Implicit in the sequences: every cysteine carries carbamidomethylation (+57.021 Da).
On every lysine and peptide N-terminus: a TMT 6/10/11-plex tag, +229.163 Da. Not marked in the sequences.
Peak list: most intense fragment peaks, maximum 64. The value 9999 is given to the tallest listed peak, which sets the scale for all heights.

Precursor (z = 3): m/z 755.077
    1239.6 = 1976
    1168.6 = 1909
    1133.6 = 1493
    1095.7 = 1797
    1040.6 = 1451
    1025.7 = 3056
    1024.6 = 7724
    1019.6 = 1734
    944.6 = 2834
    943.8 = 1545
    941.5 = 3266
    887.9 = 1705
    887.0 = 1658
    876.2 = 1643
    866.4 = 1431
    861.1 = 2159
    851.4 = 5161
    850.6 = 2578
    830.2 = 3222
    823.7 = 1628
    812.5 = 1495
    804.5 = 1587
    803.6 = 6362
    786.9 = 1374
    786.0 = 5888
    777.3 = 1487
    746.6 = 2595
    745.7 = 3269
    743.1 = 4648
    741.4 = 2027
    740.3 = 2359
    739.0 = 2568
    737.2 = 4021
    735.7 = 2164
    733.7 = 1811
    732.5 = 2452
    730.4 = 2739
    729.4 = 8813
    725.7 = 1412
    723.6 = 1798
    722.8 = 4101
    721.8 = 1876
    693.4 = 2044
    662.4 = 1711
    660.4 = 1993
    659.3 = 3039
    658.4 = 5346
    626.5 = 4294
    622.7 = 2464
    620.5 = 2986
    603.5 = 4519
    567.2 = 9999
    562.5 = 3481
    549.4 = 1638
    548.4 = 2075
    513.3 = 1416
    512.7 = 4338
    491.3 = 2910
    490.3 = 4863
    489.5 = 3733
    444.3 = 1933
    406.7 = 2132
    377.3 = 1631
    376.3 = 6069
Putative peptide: VDVN[+0.9840]APDVQAPDWHLK, confident, 98%
Modified residues: deamidation on N4; Matched intensity: 42%; Bond coverage: 12 of 15; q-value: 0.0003; From protein: Neuroblast differentiation-associated protein AHNAK (AHNAK, Q09666); Protein's organism: Homo sapiens; Precursor neutral mass: 2262.209 Da
Assignments: 376.3: y1, 377.3: y1 M+1, 406.7: y4++, 444.3: b2, 489.5: y2, 548.4: y7++, 620.5: b10++, 626.5: y3, 658.4: b4, 659.3: b4 M+1, 729.4: b5, 730.4: b5 M+1, 803.6: y12++, 812.5: y4, 861.1: y13++, 887.9: b14++, 941.5: b7, 944.6: b15++, 1024.6: y6, 1025.7: y6 M+1, 1040.6: b8, 1095.7: y7, 1168.6: b9, 1239.6: b10

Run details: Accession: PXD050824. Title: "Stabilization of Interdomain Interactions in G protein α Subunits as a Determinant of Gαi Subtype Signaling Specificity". Organism(s): Homo sapiens. The protease here was trypsin. The mass spectrometer used was Orbitrap Fusion, with CID as the fragmentation method. MS2 resolution: low (0.5 m/z tolerance).